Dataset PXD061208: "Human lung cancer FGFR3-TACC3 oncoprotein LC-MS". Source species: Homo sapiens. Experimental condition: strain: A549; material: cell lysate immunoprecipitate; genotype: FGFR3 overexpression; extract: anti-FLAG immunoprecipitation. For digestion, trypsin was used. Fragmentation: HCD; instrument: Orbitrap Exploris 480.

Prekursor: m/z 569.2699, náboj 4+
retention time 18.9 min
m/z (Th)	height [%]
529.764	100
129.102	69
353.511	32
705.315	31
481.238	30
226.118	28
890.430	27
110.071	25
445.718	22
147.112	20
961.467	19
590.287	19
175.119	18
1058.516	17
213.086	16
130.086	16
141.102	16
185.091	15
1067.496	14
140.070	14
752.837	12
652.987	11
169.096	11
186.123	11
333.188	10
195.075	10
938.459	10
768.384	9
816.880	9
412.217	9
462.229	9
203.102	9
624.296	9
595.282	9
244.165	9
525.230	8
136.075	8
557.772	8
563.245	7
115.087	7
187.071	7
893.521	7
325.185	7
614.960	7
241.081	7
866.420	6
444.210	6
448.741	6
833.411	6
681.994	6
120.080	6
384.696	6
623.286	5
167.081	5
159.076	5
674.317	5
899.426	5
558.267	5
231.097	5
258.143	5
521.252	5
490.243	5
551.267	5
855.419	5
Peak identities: 141.10 = internal PA-CO; 159.08 = internal AS; 167.08 = internal SP-H2O; 169.10 = internal PA; 175.12 = y1; 185.09 = internal SP; 186.12 = internal KG; 187.07 = internal GE; 203.10 = a2; 213.09 = b2-H2O; 226.12 = internal PQ; 231.10 = b2; 325.19 = internal PQV; 333.19 = y3; 353.51 = y10^3; 412.22 = internal SPQV; 444.21 = internal KGEE; 445.72 = y8^2; 462.23 = y4; 481.24 = y9^2; 521.25 = y10-NH3^2; 525.23 = b5-H2O; 529.76 = y10^2; 590.29 = y5; 595.28 = y11^2; 624.30 = b6-H2O; 652.99 = y18^3; 681.99 = y19^3; 705.32 = y6; 752.84 = y14^2; 816.88 = y15^2; 833.41 = y7; 866.42 = y16^2; 890.43 = y8; 938.46 = b9-H2O; 961.47 = y9; 1058.52 = y10; 1067.50 = b10-H2O
Possible identities:
1. ETSPQVKGEEMPAGKDQEASR: 99%
PTMs: none
Formula: C92H152N28O37S
Calculated mass: 2273.0594 Da
Precursor mass error: -3.9 ppm
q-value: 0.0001
From protein: RNA exonuclease 4 (REXO4, Q9GZR2)
Location: 109-129
Taxon: Homo sapiens
Observed mass: 2273.050 Da
Residues the ladder does not order: E1-T2, P4-Q5, G8-E10, A19-S20